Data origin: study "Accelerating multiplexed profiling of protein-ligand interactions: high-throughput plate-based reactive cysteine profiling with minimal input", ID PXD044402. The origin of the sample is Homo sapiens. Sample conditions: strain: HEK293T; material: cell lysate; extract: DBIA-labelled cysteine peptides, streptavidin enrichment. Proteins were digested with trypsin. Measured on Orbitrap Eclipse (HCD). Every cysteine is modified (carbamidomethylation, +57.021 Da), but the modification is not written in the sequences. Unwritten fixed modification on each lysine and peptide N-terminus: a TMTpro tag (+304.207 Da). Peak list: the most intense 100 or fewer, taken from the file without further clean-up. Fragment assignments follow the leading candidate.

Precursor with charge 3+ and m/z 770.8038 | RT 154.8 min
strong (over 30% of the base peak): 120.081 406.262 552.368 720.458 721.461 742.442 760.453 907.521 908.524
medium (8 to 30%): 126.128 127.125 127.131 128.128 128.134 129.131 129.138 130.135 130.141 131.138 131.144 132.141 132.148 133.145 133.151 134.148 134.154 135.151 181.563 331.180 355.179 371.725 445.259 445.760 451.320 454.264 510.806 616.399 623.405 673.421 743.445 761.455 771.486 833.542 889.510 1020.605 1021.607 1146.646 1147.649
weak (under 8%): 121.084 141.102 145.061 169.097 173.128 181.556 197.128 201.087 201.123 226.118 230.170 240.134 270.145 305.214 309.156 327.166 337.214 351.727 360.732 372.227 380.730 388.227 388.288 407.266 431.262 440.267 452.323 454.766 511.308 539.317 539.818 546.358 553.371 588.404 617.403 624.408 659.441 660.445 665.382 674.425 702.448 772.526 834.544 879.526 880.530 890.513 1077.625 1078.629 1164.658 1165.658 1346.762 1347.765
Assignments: 451.320: y1 +K, 552.368: y2 +T, 623.405: y3 +A, 720.458: y4 +P, 360.732: y4++, 833.542: y5 +L, 702.448: y11++, 406.262: b1 +T, 616.399: b3 +PI, 673.421: b4 +G, 760.453: b5 +S, 907.521: b6 +F, 1020.605: b7 +L, 1077.625: b8 +G, 1164.658: b9 +S, 351.727: y4-H2O++, 742.442: b5-H2O, 889.510: b6-H2O, 1146.646: b9-H2O, 1346.762: b11-H2O, 588.404: a3, 879.526: a6, 141.102: internal PA-CO, 145.061: internal GS, 169.097: internal PA, 173.128: internal SL-CO, 201.123: internal SL, 270.145: internal PAT, 120.081: Imm-F, 305.214: whole tag, 126.128: reporter, 127.125: reporter, 127.131: reporter, 128.128: reporter, 128.134: reporter, 129.131: reporter, 129.138: reporter, 130.135: reporter, 130.141: reporter, 131.138: reporter, 131.144: reporter, 132.141: reporter, 132.148: reporter, 133.145: reporter, 133.151: reporter, 134.148: reporter, 134.154: reporter, 135.151: reporter, 121.084: Imm-F isotope, 407.266: b1 isotope, 452.323: y1 isotope, 553.371: y2 isotope, 617.403: b3 isotope, 624.408: y3 isotope, 674.425: b4 isotope, 721.461: y4 isotope, 743.445: b5-H2O isotope, 761.455: b5 isotope, 834.544: y5 isotope, 880.530: a6 isotope, 890.513: b6-H2O isotope, 908.524: b6 isotope, 1021.607: b7 isotope, 1078.629: b8 isotope, 1147.649: b9-H2O isotope, 1165.658: b9 isotope, 1347.765: b11-H2O isotope
Putative peptide: TPIGSFLGSLSLLPATK (almost certain, 99%)
Elemental formula: C95[13C]14H182N20[15N]4O29; Calculated monoisotopic mass: 2309.3856 Da; Error: +1.7 ppm; Matched intensity: 80%; Bond coverage: 13 of 16; Species: Homo sapiens; Observed mass: 2309.390 Da; Order not fixed by the main ion series: P2-I3, L10-L12